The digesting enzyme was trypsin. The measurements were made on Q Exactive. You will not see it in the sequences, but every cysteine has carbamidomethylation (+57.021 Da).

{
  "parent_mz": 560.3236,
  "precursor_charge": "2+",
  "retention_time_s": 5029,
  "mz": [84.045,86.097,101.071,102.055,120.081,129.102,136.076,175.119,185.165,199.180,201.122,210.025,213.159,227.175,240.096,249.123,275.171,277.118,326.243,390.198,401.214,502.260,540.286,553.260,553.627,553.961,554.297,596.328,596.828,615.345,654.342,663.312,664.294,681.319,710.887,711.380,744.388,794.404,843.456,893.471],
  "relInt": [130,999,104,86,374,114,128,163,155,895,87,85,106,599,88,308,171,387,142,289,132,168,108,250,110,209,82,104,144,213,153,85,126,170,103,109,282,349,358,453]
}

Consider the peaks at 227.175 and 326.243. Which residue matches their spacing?
Observed difference: 99.068. Matching residue: valine (V). Residue mass: 99.068.

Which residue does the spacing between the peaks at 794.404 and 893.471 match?
Between the peaks lies a gap of 99.067, matching valine (V), for which the residue mass is 99.068.

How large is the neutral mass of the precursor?
M = (m/z − 1.00728) × 2 = 1118.633 Da.

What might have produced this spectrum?
- LIVLQYN(+0.98)GAK, 99%

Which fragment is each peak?
imm. Q-NH3 = 84.045, imm. L/I = 86.097, imm. Q = 101.071, y1-H2O = 129.102, imm. Y = 136.076, IV-CO internal = 185.165, a2 = 199.180, y2-NH3 = 201.122, IV internal = 213.159, b2 = 227.175, y3 = 275.171, b3 = 326.243, y4 = 390.198, y5 = 553.260, y6-NH3 = 664.294, y6 = 681.319, y7 = 794.404, y8 = 893.471

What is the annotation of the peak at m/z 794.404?
At m/z 794.404 the ion is y7, which denotes the last 7 residues (LQYNGAK), charge 1+.

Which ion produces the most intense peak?
The ion imm. L/I gives the peak at m/z 86.097; it corresponds to the immonium ion of leucine or isoleucine.